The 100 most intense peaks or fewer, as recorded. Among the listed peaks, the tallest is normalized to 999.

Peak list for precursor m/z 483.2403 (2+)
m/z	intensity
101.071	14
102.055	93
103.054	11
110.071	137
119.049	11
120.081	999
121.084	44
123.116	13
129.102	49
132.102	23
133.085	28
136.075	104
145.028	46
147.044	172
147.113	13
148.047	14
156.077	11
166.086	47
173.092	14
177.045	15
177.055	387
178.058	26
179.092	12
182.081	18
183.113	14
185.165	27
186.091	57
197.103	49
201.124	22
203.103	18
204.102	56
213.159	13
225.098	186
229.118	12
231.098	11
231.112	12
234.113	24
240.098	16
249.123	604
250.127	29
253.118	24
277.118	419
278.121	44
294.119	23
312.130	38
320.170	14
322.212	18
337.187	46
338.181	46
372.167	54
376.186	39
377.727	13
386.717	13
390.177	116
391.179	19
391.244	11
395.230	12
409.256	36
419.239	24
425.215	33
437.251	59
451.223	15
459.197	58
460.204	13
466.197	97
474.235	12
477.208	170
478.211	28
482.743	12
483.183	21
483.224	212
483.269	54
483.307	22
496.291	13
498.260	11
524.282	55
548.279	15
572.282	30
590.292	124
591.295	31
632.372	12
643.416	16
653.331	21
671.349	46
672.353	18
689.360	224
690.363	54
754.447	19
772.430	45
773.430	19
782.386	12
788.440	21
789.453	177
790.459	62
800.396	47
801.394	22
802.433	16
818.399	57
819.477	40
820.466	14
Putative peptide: FEVISHSF (confidence 99%)
Mods: none | Molecular formula: C46H64N10O13 | Calculated monoisotopic mass: 964.4654 Da | Error: +0.6 ppm | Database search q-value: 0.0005 | Protein match: Sorting nexin-27 (SNX27, Q96L92) | Measured neutral mass: 964.466 Da
Interpreted peaks:
102.055	immonium E
110.071	immonium H
120.081	immonium F
121.084	immonium F iso1
166.086	y1
183.113	internal IS-H2O
185.165	internal VI-CO
197.103	internal SH-CO
201.124	internal IS
213.159	internal VI
225.098	internal SH
229.118	internal EV
249.123	a2
250.127	a2 iso1
253.118	y2
277.118	b2
278.121	b2 iso1
294.119	internal SHS-H2O
312.130	internal SHS
320.170	internal ISH-H2O
338.181	internal ISH
372.167	y3-H2O
376.186	b3
390.177	y3
391.179	y3 iso1
425.215	internal ISHS
437.251	internal VISH
459.197	y4-H2O
460.204	y4-H2O iso1
474.235	precursor-H2O++
477.208	y4
478.211	y4 iso1
572.282	y5-H2O
590.292	y5
591.295	y5 iso1
671.349	y6-H2O
672.353	y6-H2O iso1
689.360	y6
690.363	y6 iso1
782.386	b7-H2O
800.396	b7
801.394	b7 iso1
818.399	y7

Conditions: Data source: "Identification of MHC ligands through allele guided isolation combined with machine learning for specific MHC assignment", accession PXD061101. Sample origin: Homo sapiens. Conditions of this sample: strain: LP-1; material: cell line MHC class I immunopeptides; extract: 35% acetonitrile C18 elution. The analysis was done without digesting the sample with a protease. Instrument used: Q Exactive. Fragmentation used: HCD.